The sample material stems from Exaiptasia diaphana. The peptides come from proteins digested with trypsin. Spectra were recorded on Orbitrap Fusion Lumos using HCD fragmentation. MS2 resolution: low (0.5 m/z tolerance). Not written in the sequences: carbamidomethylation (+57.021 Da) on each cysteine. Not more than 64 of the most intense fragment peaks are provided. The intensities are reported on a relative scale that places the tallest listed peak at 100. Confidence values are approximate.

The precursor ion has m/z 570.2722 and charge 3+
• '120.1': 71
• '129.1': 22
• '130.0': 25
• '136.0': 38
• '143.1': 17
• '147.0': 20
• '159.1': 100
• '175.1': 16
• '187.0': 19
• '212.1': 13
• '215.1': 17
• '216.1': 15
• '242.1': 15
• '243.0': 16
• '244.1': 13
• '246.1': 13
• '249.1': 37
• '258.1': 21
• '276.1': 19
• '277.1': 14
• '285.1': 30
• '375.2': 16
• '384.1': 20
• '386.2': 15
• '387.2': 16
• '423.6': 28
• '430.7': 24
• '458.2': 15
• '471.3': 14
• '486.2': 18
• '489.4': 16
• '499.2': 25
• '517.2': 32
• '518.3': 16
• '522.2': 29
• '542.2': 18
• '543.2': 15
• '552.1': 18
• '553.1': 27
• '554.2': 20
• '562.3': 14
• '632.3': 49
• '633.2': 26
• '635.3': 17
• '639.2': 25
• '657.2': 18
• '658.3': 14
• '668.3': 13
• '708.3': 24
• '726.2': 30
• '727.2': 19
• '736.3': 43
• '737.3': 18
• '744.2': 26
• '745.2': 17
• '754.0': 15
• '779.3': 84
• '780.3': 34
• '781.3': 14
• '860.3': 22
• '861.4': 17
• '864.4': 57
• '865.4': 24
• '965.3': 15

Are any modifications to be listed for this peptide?
No, none to report.

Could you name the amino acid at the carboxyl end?
Lysine, written K.

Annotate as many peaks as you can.
120.1: immonium F, 129.1: y1-H2O, 130.0: y1-NH3, 143.1: b2(2+), 147.0: y1, 159.1: immonium W, 258.1: y2-H2O, 276.1: y2, 285.1: b2, 384.1: b3, 386.2: y3-H2O, 499.2: b4, 517.2: y4, 542.2: a5, 552.1: b5-H2O, 632.3: y5, 633.2: y5 isotope, 639.2: b6-H2O, 657.2: b6, 708.3: b12-H2O(2+), 726.2: b7-H2O, 744.2: b7, 779.3: y6, 780.3: y6 isotope, 965.3: y7

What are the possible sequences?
{"HFVDASSWFDLQEK": "very high"}